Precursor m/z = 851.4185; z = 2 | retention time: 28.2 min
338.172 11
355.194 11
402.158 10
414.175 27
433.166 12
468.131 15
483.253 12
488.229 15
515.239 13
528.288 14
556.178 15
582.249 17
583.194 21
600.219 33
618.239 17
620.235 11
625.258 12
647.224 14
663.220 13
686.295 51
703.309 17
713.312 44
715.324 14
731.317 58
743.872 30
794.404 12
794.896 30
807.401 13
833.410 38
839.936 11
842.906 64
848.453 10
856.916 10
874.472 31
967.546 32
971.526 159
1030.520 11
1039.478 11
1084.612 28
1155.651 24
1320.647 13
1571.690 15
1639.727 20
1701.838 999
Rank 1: NTTDDALPNYLHSLK (highly likely, 90%)
Molecular formula: C74H116N20O26; Precursor mass error: -8.5 ppm; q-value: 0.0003; Protein match: Signal peptidase complex subunit 2 (PDIGIT_LOCUS5131, A0A9W4UBT8); Position in protein: 17-31; Precursor neutral mass: 1700.822 Da; Order taken from the database: T3-D5, N9-K15
Annotation: prec at 1701.838, y8 at 971.526, prec-NH3++ at 842.906, b7 at 731.317, b7-H2O at 713.312, b6-H2O at 600.219, y7 at 874.472, y13++ at 743.872, y9 at 1084.612, y10 at 1155.651, b6 at 618.239, y14++ at 794.404

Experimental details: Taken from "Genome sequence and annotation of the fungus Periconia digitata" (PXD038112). Species: Periconia digitata. Sample details: strain: Y3 (CNCM I-4278); material: mycelium. Proteolysis was carried out with trypsin. Instrument for these spectra: timsTOF Pro.